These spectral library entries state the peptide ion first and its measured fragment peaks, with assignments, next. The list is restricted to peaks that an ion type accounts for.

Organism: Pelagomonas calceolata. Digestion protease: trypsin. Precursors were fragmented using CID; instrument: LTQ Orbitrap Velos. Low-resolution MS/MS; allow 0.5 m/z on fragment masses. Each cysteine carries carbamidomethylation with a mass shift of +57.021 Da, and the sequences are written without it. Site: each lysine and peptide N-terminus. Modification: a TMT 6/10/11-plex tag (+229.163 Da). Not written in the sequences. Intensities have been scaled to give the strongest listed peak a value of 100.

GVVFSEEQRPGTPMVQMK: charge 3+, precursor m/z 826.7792
1218.7=29 <y9+ iso1>
1217.7=68 <y9+>
1105.5=25 <b8+>
997.9=100 <y15++>
978.6=42 <b7+ iso1>
977.6=96 <b7+>
963.6=29 <y6+ iso1>
962.6=54 <y6+>
924.3=31 <y14++>
873.2=27 <b14++>
849.6=23 <b6+ iso1>
848.5=45 <b6+>
719.5=36 <b5+>
635.4=37 <y3+>
632.4=57 <b4+>
631.4=37 <b9++>
617.4=24 <y3-H2O+>
507.4=36 <y2+>
485.3=51 <b3+>
386.2=48 <b2+>
376.3=31 <y1+>
287.1=24 <b1+>
ID confidence: confident

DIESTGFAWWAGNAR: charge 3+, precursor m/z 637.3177
1236.7=19 <y11+ or b9+>
1051.6=27 <b8+ iso1>
1050.6=50 <b8+>
979.6=16 <b7+>
931.5=11 <y8+>
868.7=16 <b14++>
861.5=19 <y7+ iso1>
860.5=34 <y7+>
833.6=14 <b6+ iso1>
832.5=32 <b6+>
776.2=28 <b12++>
747.5=76 <b11++>
712.0=83 <b10++>
674.4=92 <y6+ or b4+>
657.4=8 <y6-NH3+>
610.1=16 <b9-H2O++ or y11-H2O++>
588.5=8 <b3+ iso1>
587.4=27 <b3+>
525.8=39 <b8++>
490.5=35 <b7++>
489.3=20 <y5+ iso1>
488.3=80 <y5+>
458.3=9 <b2+>
430.8=23 <y7++>
418.4=16 <y4+ iso1>
417.3=100 <y4+>
360.1=12 <y3+>
246.1=9 <y2+>
ID confidence: confident